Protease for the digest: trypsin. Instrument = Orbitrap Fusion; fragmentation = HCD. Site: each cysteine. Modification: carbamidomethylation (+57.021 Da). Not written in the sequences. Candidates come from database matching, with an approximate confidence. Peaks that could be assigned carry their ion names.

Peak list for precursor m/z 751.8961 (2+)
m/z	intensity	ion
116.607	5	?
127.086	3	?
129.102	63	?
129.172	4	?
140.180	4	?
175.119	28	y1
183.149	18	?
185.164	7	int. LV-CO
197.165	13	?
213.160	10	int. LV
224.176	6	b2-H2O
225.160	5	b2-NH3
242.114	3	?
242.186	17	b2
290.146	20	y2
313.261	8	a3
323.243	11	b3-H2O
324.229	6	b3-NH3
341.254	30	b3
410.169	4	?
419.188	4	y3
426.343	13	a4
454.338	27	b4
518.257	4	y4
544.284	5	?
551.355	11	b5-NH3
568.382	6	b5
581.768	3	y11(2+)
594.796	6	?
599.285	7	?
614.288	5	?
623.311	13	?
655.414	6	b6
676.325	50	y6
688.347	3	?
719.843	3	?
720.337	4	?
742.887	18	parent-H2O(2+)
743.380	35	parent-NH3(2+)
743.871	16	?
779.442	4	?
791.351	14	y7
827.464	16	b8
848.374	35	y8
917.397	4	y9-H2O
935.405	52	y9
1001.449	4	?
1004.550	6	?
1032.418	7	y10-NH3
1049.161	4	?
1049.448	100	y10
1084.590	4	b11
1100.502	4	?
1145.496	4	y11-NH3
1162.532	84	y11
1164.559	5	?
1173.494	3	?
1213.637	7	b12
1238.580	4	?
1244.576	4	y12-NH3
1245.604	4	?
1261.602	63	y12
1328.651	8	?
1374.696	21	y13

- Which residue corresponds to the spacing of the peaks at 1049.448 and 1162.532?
  The residue matching the gap of 113.084 is leucine or isoleucine (L/I), residue mass 113.084.

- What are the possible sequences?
  KLVINSGN(+0.98)GTVEDR
Conf.: near certain, 99%

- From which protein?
  CD44 antigen (Cd44, P26051), residues 442 to 455.

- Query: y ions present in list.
  y1, y2, y3, y4, y6, y7, y8, y9, y10, y11, y12 and y13.

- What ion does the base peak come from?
  m/z 1049.448 is labelled y10, which refers to the last 10 residues (NSGNGTVEDR), charge 1+.

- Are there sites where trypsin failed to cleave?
  No cut occurred after K1, so the count is 1.